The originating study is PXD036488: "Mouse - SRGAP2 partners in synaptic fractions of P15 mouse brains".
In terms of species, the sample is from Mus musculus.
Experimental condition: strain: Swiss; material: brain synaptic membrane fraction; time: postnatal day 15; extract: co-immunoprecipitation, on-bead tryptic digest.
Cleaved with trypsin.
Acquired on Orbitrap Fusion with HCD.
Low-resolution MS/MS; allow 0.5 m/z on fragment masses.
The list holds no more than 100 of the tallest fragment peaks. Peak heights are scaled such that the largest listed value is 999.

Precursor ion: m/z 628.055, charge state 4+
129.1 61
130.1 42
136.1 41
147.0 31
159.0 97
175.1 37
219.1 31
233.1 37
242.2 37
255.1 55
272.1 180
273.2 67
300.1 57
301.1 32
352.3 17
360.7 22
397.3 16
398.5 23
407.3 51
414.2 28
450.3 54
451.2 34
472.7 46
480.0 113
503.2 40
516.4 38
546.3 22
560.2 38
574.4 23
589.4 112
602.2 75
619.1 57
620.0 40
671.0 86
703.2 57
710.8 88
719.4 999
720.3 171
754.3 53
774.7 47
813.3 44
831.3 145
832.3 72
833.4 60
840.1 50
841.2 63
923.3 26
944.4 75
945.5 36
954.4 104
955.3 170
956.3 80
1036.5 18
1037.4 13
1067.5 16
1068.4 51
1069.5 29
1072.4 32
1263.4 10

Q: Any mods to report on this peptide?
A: No.

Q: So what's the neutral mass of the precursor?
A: From (m/z − 1.00728) × 4 we get 2508.191 Da.

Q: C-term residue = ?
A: Arginine, i.e. R.

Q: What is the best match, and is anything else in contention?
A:
#1 SDYHVTQLQPYFENGRVHYR: 0.99

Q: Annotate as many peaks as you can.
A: immonium Y = 136.1; b8 2+ = 472.7; y11 3+ = 480.0; b4 = 503.2; y4 = 574.4; y9 2+ = 589.4; b5 = 602.2; y10 2+ = 671.0; b6 = 703.2; y11-NH3 2+ or y11-H2O 2+ = 710.8; y11 2+ = 719.4; b7-H2O = 813.3; b7 = 831.3; b7 isotope = 832.3; y13 2+ = 840.1; b8 = 944.4; b8 isotope = 945.5; y15 2+ = 954.4

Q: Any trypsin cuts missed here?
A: The missed-cleavage count is 1, with no cut after R16.

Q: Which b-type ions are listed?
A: b4, b5, b6, b7 and b8.

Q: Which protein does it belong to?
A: Rho GTPase-activating protein 32 (Arhgap32, Q811P8), residues 1633 to 1652.

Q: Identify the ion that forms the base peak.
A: m/z 719.4 is assigned as y11 2+, that is, the last 11 residues (PYFENGRVHYR), charge 2+.